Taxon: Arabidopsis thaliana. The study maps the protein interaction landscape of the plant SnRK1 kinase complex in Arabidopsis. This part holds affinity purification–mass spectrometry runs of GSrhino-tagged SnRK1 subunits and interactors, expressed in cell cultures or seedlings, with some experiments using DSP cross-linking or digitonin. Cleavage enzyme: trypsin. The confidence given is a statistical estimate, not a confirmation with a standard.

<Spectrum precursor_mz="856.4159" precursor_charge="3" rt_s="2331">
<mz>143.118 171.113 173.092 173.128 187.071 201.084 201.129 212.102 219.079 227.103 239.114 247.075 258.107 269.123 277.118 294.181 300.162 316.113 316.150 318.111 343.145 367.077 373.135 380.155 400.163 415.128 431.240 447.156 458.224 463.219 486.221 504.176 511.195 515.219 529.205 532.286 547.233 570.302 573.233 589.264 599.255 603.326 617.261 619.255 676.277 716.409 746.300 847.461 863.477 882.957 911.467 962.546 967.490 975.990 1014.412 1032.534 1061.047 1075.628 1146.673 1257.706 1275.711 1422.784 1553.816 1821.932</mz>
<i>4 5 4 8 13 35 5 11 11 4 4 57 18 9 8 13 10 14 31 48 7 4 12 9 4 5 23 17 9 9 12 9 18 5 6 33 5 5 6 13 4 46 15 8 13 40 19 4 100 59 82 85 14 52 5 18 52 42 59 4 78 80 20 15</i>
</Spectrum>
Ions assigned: y2 +FK 294.18 | y3 +H 431.24 | y4 +T 532.29 | y5 +A 603.33 | y6 +L 716.41 | y7 +F 863.48 | y8 +V 962.55 | y9 +L 1075.63 | y10 +A 1146.67 | y11 +E 1275.71 | y12 +F 1422.78 | y13 +M 1553.82 | y15++ +PN 882.96 | y16 +G 1821.93 | y16++ 911.47 | y17++ +E 975.99 | y18++ +L 1032.53 | y19++ +G 1061.05 | b2 +MD 247.08 | b3 +A 318.11 | b4 +E 447.16 | b5 +G 504.18 | b6 +L 617.26 | b7 +E 746.30 | b10 +GPN 1014.41 | y11-H2O 1257.71 | b6-H2O 599.26 | a2 219.08 | a6 589.26 | int GL-CO 143.12 | int GL 171.11 | int AT 173.09 | int DA 187.07 | int PN 212.10 | int TH 239.11 | int AEG 258.11 | int GPN 269.12 | int FE 277.12 | int DAE 316.11 | int PNM 343.15 | int DAEG 373.14 | int GPNM 400.16 | int PNMFE 619.26
ID: MDAEGLEGPNMFEALVFLATHFK (confidence 0.99)
Mass error: +0.9 ppm
Explained intensity: 85%
Cleavages seen: 19 of 22
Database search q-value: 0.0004
Residues the ladder does not order: M1-D2, P9-N10, F22-K23